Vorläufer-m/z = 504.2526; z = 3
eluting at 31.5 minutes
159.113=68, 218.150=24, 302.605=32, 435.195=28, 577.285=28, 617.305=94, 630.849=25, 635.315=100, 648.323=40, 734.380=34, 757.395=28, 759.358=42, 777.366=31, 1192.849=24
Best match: YRDVTVEATEEAK
Confidence: very strong
PTMs: none
Calculated monoisotopic mass: 1509.7311 Da
Mass error: +3.2 ppm
Bonds covered: 6 of 12
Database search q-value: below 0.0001
Protein: DNA-directed RNA polymerase subunit beta' (rpoC, A0AAJ5VCT3)
Order not fixed by the main ion series: Y1-D3, V4-T5, T9-E11, A12-K13
Peak identities: y2 +AK 218.150, y5 +TEE 577.285, y6 +A 648.323, y7 +E 777.366, b3 +YRD 435.195, b5 +VT 635.315, b6 +V 734.380, y7-H2O 759.358, b5-H2O 617.305

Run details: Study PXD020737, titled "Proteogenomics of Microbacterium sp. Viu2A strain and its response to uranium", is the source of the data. The sample was taken from Microbacterium sp. Experimental condition: strain: Viu2A. The proteins had been digested by trypsin. Instrument for these spectra: Q Exactive HF.